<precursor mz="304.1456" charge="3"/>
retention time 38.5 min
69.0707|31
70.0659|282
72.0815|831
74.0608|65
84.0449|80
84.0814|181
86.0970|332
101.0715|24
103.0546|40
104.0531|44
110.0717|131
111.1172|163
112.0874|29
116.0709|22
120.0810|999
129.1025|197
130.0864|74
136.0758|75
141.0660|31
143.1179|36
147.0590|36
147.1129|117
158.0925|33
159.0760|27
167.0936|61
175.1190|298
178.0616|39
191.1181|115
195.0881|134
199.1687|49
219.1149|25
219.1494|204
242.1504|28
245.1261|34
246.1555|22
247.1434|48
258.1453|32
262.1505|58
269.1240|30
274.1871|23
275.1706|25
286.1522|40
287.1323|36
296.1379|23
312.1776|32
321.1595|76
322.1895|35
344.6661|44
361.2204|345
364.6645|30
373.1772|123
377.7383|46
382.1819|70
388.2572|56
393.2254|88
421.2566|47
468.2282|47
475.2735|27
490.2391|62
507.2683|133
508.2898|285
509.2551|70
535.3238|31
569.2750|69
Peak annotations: [(147.1129, "y1"), (74.0608, "y1 2+"), (321.1595, "y2"), (468.2282, "y3"), (569.2750, "y4"), (382.1819, "y6 2+"), (129.1025, "y1-H2O"), (130.0864, "y1-NH3"), (344.6661, "y5-H2O 2+"), (373.1772, "y6-H2O 2+"), (296.1379, "internal-GHT"), (84.0814, "imm(K-NH3)"), (110.0717, "imm(H)"), (120.0810, "imm(F)")]
Best hit: FGHTFC(+71.04)K (confidence 75%); else other (confidence 25%)

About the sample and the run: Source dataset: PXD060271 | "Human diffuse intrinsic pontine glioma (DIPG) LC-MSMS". Taxonomy: Homo sapiens. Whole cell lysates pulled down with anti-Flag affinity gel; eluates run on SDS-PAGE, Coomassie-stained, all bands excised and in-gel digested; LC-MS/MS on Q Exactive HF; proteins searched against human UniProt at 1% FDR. Sample details: material: cells; extract: anti-Flag immunoprecipitation. Cleavage enzyme: trypsin. Tandem mass spectra were obtained on Q Exactive HF by means of HCD fragmentation.